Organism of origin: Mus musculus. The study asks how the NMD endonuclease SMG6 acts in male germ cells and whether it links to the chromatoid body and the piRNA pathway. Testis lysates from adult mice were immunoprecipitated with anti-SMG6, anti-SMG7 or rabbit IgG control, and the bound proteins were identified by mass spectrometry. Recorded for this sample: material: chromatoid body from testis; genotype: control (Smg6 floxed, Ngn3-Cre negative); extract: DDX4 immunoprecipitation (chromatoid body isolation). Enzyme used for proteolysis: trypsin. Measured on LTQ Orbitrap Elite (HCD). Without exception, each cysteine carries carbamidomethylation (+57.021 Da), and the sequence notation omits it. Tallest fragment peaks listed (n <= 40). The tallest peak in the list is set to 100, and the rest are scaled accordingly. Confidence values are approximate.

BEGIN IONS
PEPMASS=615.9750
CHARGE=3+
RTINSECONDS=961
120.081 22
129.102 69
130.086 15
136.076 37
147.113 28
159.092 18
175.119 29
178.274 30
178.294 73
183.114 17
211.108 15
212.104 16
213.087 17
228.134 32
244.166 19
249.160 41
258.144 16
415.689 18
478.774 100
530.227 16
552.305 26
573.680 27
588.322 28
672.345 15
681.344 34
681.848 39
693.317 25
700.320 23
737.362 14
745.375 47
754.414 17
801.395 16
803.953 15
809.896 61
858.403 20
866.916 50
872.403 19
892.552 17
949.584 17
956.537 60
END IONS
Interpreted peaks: 175.119 -> y_1+ +R; 552.305 -> y_9++; 681.344 -> y_11++ +EE; 745.375 -> y_12++ +Q; 809.896 -> y_13++ +E; 866.916 -> y_14++ +N; 228.134 -> b_2+ +LN; 672.345 -> y_11-H2O++; 858.403 -> y_14-NH3++; 211.108 -> b_2-NH3+; 681.848 -> y_11++ M+1
Shortlist: {"LNEQEETGRIIEMQR": "fairly confident, 90%"}
Precursor mass error: -1.0 ppm
Intensity explained: 31%
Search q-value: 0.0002
Source protein: Cilia- and flagella-associated protein 57 (Cfap57, Q9D180)
Location: 1193-1207
Order not fixed by the main ion series: T7-Q14